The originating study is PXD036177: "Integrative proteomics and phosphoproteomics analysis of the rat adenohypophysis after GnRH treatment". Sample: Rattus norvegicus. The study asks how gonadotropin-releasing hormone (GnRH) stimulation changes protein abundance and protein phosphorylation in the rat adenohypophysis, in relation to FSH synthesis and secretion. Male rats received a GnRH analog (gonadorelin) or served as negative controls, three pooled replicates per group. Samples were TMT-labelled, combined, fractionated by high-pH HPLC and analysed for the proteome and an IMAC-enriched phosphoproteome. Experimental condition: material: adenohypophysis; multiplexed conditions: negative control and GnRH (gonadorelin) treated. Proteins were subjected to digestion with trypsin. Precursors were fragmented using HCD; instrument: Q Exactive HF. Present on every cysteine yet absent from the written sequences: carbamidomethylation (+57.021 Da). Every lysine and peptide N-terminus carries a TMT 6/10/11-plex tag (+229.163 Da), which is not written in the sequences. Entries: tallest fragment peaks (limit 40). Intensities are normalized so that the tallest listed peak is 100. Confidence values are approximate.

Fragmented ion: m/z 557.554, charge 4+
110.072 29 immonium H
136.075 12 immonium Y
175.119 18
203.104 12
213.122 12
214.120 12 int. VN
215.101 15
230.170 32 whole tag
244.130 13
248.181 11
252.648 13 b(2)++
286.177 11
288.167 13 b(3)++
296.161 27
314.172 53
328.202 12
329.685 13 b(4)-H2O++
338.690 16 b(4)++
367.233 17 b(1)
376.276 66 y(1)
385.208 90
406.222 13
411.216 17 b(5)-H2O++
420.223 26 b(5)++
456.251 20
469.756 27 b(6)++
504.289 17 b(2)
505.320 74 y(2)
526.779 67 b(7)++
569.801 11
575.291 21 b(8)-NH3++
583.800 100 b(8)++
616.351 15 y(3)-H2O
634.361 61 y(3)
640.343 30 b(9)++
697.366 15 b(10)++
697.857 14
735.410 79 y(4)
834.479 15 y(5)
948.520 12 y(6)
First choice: HHATYVNNLNVTEEK - 99%
Molecular formula: C92[13C]8H157N25[15N]2O30; Matched intensity: 71%; Bond coverage: 14 of 14; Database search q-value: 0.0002; Neutral mass: 2226.187 Da